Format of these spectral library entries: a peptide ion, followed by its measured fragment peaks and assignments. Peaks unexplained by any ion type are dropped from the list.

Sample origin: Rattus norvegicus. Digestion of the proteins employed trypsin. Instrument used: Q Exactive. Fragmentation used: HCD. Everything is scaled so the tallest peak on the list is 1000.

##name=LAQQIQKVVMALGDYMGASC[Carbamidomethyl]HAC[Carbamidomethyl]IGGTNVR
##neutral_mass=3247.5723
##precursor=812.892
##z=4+
#m/z (Th), RelativeIntensity, label
157.134, 67, a2+
171.149, 503, int. VV-CO
175.090, 83, int. MA-CO
175.119, 117, y1+
185.129, 84, b2+
199.144, 565, int. VV
203.085, 195, int. MA
302.153, 128, int. VMA
316.169, 133, int. MAL
330.185, 285, int. VVM
401.222, 336, int. VVMA
415.234, 141, int. VMAL
603.321, 278, y6+
666.294, 65, y12++
716.410, 101, y7+
730.331, 312, y14++
795.849, 220, y15++
876.437, 229, y8+
877.384, 307, y16++
934.893, 172, y17++
954.400, 69, y18-H2O++
963.405, 1000, y18++
1019.948, 444, y19++
1055.464, 363, y20++
1084.526, 198, y10+
1120.988, 415, y21++
1244.569, 134, y11+
1331.594, 200, y12+
1459.650, 227, y14+
//
ID confidence: 90%